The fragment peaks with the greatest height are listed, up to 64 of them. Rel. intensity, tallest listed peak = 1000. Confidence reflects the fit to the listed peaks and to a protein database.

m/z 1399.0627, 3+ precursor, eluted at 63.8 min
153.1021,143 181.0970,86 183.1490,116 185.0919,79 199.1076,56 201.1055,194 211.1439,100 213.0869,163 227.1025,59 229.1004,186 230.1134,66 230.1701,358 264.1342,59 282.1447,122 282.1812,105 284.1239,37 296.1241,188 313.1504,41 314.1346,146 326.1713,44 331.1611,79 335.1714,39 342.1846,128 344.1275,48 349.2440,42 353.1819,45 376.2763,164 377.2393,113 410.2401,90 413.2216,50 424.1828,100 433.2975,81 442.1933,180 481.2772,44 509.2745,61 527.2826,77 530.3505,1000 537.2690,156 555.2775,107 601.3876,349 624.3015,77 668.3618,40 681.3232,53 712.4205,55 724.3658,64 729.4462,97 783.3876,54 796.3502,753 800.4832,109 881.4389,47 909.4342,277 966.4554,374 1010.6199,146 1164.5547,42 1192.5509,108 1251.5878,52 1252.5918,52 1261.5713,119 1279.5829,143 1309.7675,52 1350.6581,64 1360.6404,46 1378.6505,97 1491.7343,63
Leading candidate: (+229.16)-FC(+57.02)SGDLGPESVLPDTQLLDPMLAEAPTTPLAQAPGK(+229.16)
Probability correct: 99%
Molecular formula: C180[13C]8H302N42[15N]2O59S2
Calculated mass: 4194.1634 Da
Error: +0.7 ppm
Intensity explained: 90%
Backbone bonds with an ion: 19 of 35
Protein's organism: Rattus norvegicus
Labelled peaks:
530.3505: y3
796.3502: b5
966.4554: b7
230.1701: whole tag
601.3876: y4
909.4342: b6
201.1055: internal PM-CO
296.1241: internal PES-H2O
229.1004: internal PM
442.1933: internal PDTQ
376.2763: y1
213.0869: internal PD
537.2690: b2
1010.6199: y8
314.1346: internal PES
1279.5829: b10
342.1846: internal PML
1261.5713: b10-H2O
183.1490: internal LP-CO
377.2393: b1
800.4832: y6
1192.5509: b9
555.2775: internal PDTQL
282.1812: internal PLA
211.1439: internal LP
1378.6505: b11
729.4462: y5
410.2401: internal PLAQ
181.0970: internal PT-H2O
433.2975: y2
185.0919: internal PD-CO
624.3015: b3
230.1134: internal TQ
1350.6581: a11
1491.7343: b12
509.2745: a2
227.1025: internal PE
199.1076: internal PT
712.4205: y5-NH3
681.3232: b4
1309.7675: y11
1252.5918: a10 iso1
1251.5878: a10
413.2216: internal PMLA
344.1275: internal DPM
881.4389: a6
1360.6404: b11-H2O
326.1713: internal LPD
481.2772: internal PLAQA
1164.5547: a9
349.2440: a1
668.3618: internal PDTQLL
284.1239: internal GPE

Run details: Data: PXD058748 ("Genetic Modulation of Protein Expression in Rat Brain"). Source species: Rattus norvegicus. Conditions of this sample: material: whole brain. Cleavage enzyme: trypsin. The fragmentation method was HCD, and the measurements were made on Orbitrap Fusion.